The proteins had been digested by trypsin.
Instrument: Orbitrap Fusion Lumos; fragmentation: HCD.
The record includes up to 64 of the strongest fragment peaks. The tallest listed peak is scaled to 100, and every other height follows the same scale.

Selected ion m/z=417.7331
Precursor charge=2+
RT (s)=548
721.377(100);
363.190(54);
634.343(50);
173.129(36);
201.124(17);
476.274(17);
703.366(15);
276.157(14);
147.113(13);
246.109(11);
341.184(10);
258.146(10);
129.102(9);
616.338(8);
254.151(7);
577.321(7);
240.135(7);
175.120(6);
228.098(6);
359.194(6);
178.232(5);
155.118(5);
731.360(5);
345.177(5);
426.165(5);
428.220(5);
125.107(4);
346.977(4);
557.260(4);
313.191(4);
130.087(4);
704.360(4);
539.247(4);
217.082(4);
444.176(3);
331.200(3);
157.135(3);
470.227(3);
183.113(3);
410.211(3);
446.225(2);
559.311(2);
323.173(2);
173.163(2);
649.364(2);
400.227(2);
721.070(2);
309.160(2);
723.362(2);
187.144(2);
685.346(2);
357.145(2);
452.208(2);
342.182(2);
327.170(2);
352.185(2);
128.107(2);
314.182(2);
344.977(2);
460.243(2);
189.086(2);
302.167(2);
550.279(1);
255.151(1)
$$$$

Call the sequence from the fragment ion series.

The precursor ion (m/z 417.7331, charge 2+) has a neutral mass of 833.452 Da.

The y ions, taken from the C-terminus, build up from water plus a proton (19.018):
y1 147.113: +128.095 = K
y2 276.157: +129.044 = E
y3 363.190: +87.033 = S
y4 476.274: +113.084 = L/I
y5 577.321: +101.047 = T
y6 634.343: +57.022 = G
y7 721.377: +87.034 = S
Going from the last y ion to the whole peptide (MH+): 113.08 = L/I

Here is the b series, read from the N-terminus and starting from a proton (1.007):
b2 201.124: +200.117 = a gap that could be L/I + S, or T + V
b3 258.146: +57.022 = G
b4 359.194: +101.048 = T
b6 559.311: +200.117 = a gap that could be L/I + S, or T + V
Taking water and the last b ion from MH+ leaves 257.14 = a gap that could be E + K, or R + T

Matched to LSGTISEK, 833.449 Da calc. The masses do not tell L from I, so that choice is not read from the ladders.

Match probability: 99%
Fragment matches: 147.11 (y1), 276.16 (y2), 363.19 (y3), 476.27 (y4), 577.32 (y5), 634.34 (y6), 721.38 (y7), 201.12 (b2), 258.15 (b3), 359.19 (b4), 559.31 (b6), 129.10 (y1-H2O), 130.09 (y1-NH3), 345.18 (y3-H2O), 616.34 (y6-H2O), 309.16 (y6-NH3++), 703.37 (y7-H2O), 352.19 (y7-H2O++), 183.11 (b2-H2O), 240.14 (b3-H2O), 341.18 (b4-H2O), 173.13 (a2), 331.20 (a4), 189.09 (internal SE-CO), 217.08 (internal SE), 228.10 (internal SGT-H2O), 246.11 (internal SGT)